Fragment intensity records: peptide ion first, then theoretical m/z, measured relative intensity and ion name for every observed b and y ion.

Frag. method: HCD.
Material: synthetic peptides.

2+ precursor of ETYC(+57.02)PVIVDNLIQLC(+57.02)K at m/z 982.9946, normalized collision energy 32
147.113 10 y1
231.098 25 b2
307.143 44 y2
394.161 18 b3
420.228 29 y3
548.286 52 y4
554.192 10 b4
661.370 34 y5
706.403 10 y12++
774.454 11 y6
888.497 24 y7
1003.524 42 y8
1102.593 66 y9
1215.677 58 y10
1314.745 9 y11
1411.798 100 y12

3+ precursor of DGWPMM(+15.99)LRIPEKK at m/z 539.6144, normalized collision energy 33
147.113 12 y1
173.056 4 b2
275.208 14 y2
359.135 7 b3
501.303 6 y4
515.807 1 y8++
581.328 6 y9++
629.854 100 y10++
722.894 3 y11++
751.405 1 y12++
770.488 1 y6
883.572 1 y7
1030.608 1 y8
1161.648 1 y9

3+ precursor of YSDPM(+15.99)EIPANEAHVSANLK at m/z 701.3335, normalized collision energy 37
147.113 28 y1
251.103 9 b2
260.197 12 y2
366.130 6 b3
374.240 8 y3
384.722 14 y7++
420.240 8 y8++
445.277 8 y4
463.182 2 b4
484.762 2 y9++
532.309 45 y5
541.783 12 y10++
577.302 9 y11++
610.218 2 b5
625.828 100 y12++
631.377 37 y6
682.370 10 y13++
739.260 3 b6
746.891 2 y14++
768.436 36 y7
820.409 2 y15++
839.473 19 y8
852.344 3 b7
868.935 1 y16++
968.516 8 y9
1082.559 10 y10
1153.596 8 y11
1250.649 53 y12
1363.733 3 y13

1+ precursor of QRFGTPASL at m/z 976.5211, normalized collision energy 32
285.167 43 b2
387.224 100 y4
432.235 13 b3
488.271 12 y5
545.293 14 y6
590.305 27 b5
692.361 10 y7
758.394 13 b7
845.426 62 b8
848.462 15 y8

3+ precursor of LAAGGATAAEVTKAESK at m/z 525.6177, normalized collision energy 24
147.113 3 y1
185.128 30 b2
234.145 3 y2
256.166 4 b3
313.187 2 b4
434.225 2 y4
481.761 2 y9++
567.804 6 y11++
603.322 4 y12++
631.833 12 y13++
660.344 31 y14++
695.862 100 y15++
731.381 29 y16++
962.515 2 y9
1033.552 2 y10

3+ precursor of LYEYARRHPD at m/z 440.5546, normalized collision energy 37
134.045 9 y1
231.098 69 y2
368.156 9 y3
457.733 29 y7++
522.255 57 y8++
524.258 5 y4
603.786 100 y9++
796.399 6 b6

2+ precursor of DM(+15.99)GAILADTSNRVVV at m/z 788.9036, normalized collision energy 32
118.086 1 y1
217.155 4 y2
263.070 37 b2
320.091 80 b3
391.128 100 b4
472.324 3 y4
504.212 32 b5
586.367 5 y5
617.296 8 b6
629.362 1 y12++
631.296 4 b12++
673.399 8 y6
688.333 3 b7
774.447 40 y7
889.474 39 y8
960.511 70 y9
1073.595 86 y10
1186.679 37 y11
1257.716 5 y12
1261.584 1 b12
1314.738 19 y13
1360.653 1 b13

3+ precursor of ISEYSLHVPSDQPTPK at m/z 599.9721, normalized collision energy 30
147.113 36 y1
201.123 53 b2
244.166 51 y2
415.706 8 b7++
435.222 15 y8++
442.266 9 y4
465.240 6 b8++
553.285 23 y10++
570.325 8 y5
653.344 9 y12++
727.352 13 b13++
734.875 19 y13++
799.396 40 y14++
830.404 8 b7
842.912 100 y15++
869.436 92 y8
968.505 16 y9
1105.564 11 y10

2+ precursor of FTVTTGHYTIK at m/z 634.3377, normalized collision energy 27
147.113 14 y1
249.123 43 b2
260.197 6 y2
331.187 4 y5++
348.192 3 b3
359.698 1 y6++
361.245 8 y3
410.222 3 y7++
449.239 7 b4
460.745 17 y8++
504.743 1 b9++
510.280 57 y9++
524.308 9 y4
550.287 1 b5
560.803 32 y10++
607.309 2 b6
661.367 7 y5
718.388 34 y6
744.367 3 b7
819.436 44 y7
907.431 4 b8
920.484 100 y8
1008.479 5 b9
1019.552 59 y9
1120.600 8 y10
1121.563 9 b10

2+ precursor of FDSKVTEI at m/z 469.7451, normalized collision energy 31
132.102 100 y1
261.145 6 y2
263.103 58 b2
339.676 3 b6++
350.135 10 b3
362.192 8 y3
461.261 7 y4
478.230 14 b4
577.298 32 b5
589.356 12 y5
676.388 71 y6
678.346 25 b6
791.415 48 y7
807.388 26 b7

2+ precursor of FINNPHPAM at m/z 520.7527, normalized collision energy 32
150.058 9 y1
261.160 16 b2
318.148 40 y3
375.203 16 b3
455.207 16 y4
552.260 42 y5
666.303 9 y6
723.357 5 b6
780.346 100 y7
893.430 13 y8